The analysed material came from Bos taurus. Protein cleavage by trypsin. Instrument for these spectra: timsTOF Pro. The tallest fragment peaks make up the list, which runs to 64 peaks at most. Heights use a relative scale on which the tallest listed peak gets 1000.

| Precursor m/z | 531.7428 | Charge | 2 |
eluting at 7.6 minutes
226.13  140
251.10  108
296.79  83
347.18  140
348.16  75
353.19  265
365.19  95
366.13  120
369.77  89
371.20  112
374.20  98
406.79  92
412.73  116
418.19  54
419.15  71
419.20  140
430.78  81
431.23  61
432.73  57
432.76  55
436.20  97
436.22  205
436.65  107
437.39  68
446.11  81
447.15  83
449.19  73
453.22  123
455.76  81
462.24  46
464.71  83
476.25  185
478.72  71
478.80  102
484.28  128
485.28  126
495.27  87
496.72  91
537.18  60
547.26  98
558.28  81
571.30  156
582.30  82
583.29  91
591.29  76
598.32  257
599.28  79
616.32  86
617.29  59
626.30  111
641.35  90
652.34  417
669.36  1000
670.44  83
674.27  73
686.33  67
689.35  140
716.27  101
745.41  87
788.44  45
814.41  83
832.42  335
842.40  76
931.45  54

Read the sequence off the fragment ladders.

The precursor ion at m/z 531.7428 carries charge 2+, so its neutral mass is 1061.471 Da.

y ions: C-terminus first, starting mass water plus a proton (19.018):
y? 371.20: +352.18 = a gap of unknown composition
y? 484.28: +113.08 = L/I
y? 598.32: +114.04 = N
y? 669.36: +71.04 = A
y? 832.42: +163.06 = Y
Step from the final y ion to the whole peptide (MH+): 230.06 = a mass that would fit D + D

That gives (230.06 Da)YANL(352.18 Da); these steps do not settle the rest. L is written for L/I.

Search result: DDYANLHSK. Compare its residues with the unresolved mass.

- DD: calculated 230.054, observed 230.06
- HSK: calculated 352.186, observed 352.18
The whole peptide comes to 1061.478 Da, against 1061.471 measured.

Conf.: 0.99
Peak identities:
353.19	y3-H2O
365.19	internal-NLH
366.13	a3
371.20	y3
436.22	internal-ANLH
447.15	b4-H2O
484.28	y4
598.32	y5
652.34	y6-NH3
669.36	y6
674.27	b6-H2O
814.41	y7-H2O
832.42	y7